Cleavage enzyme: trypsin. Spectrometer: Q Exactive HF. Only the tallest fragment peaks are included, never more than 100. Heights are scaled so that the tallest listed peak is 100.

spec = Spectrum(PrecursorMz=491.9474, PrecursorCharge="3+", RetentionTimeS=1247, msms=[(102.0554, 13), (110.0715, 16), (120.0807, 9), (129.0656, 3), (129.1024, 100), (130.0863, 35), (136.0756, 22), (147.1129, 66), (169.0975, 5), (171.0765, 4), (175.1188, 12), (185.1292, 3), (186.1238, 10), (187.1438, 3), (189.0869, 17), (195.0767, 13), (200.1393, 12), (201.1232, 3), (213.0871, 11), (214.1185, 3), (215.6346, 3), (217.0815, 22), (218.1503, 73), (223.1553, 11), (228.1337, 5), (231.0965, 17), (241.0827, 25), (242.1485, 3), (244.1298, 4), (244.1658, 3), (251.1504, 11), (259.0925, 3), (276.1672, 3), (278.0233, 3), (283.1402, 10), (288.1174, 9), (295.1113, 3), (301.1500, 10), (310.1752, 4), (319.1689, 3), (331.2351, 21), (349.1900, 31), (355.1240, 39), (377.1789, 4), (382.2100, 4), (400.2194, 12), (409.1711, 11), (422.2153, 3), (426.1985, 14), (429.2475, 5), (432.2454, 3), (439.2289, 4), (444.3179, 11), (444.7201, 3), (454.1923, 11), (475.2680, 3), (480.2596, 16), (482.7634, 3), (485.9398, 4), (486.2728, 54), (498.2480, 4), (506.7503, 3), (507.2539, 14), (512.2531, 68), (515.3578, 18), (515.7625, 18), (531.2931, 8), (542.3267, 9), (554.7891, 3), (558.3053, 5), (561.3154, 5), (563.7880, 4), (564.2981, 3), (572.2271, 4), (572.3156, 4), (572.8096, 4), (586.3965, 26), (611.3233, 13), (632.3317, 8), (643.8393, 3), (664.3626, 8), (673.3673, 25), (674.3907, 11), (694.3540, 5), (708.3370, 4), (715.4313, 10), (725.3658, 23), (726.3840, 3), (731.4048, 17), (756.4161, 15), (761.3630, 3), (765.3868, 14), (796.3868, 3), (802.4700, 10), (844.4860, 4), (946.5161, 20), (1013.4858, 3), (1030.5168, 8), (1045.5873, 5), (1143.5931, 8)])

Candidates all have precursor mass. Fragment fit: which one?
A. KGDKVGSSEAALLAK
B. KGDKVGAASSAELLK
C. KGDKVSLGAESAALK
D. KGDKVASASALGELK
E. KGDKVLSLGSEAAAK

KGDKVGSSEAALLAK (A).

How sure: almost certain
Explained peaks:
102.06  imm E
129.10  y1-H2O
130.09  y1-NH3
147.11  y1
169.10  b2-NH3
186.12  b2
200.14  y2-H2O
201.12  y2-NH3
218.15  y2
244.13  int VGS
283.14  b3-H2O
288.12  int SEA
301.15  b3
331.24  y3
400.22  int GDKV
429.25  b4
444.32  y4
444.72  b9^2+
485.94  p-H2O^3+
486.27  p-NH3^3+
506.75  b11-H2O^2+
507.25  b11-NH3^2+
515.36  y5
515.76  b11^2+
563.79  b12-NH3^2+
586.40  y6
664.36  b14^2+
673.37  y14^2+
715.43  y7
802.47  y8
946.52  y10
1013.49  b11-NH3
1030.52  b11
1045.59  y11
1143.59  b12
Likely interfering peptide: EENVYMAK (2+, m/z 492.23): b2 259.09, y3 349.19, y4 512.25, y5 611.32, y6 725.37